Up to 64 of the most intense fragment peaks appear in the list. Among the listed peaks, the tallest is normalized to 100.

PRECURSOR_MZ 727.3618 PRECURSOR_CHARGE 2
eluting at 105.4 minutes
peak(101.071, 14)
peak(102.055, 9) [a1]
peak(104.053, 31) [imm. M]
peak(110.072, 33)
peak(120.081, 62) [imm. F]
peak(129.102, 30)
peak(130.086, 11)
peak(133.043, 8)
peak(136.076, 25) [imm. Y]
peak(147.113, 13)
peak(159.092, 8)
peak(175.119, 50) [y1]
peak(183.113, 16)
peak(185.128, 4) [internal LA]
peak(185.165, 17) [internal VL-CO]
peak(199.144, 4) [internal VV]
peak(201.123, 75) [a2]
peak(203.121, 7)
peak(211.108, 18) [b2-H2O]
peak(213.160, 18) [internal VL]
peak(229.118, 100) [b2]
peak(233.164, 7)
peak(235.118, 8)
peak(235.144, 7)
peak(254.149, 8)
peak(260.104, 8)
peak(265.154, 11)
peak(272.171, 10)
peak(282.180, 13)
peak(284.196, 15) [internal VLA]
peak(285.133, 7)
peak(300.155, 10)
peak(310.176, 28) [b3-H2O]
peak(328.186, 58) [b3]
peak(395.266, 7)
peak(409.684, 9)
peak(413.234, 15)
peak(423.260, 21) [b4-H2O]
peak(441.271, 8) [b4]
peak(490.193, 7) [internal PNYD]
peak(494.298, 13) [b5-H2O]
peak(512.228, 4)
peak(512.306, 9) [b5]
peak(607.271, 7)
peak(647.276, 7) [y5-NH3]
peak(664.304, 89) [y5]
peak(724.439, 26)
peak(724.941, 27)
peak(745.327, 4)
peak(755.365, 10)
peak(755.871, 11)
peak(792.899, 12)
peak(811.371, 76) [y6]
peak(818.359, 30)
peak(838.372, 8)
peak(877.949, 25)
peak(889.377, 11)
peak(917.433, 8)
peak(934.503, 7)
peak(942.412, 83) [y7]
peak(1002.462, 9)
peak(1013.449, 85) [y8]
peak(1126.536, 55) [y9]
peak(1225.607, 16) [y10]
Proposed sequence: EVVLAMFPNYDR
Match probability: 0.99
Mods: none; Formula: C66H100N16O19S; Theoretical neutral mass: 1452.7071 Da; Error: +1.3 ppm; Share of listed intensity explained: 68%; From protein: DNA replication licensing factor MCM2 (NEMVEDRAFT_v1g191344, A7SMI2); Residues: 189-200; Observed mass: 1452.709 Da; Residues the ladder does not order: E1-V2, P8-D11

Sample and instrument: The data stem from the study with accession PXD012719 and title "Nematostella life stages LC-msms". The sample derives from Nematostella vectensis. Digestion was done with trypsin. Setup: Q Exactive, HCD.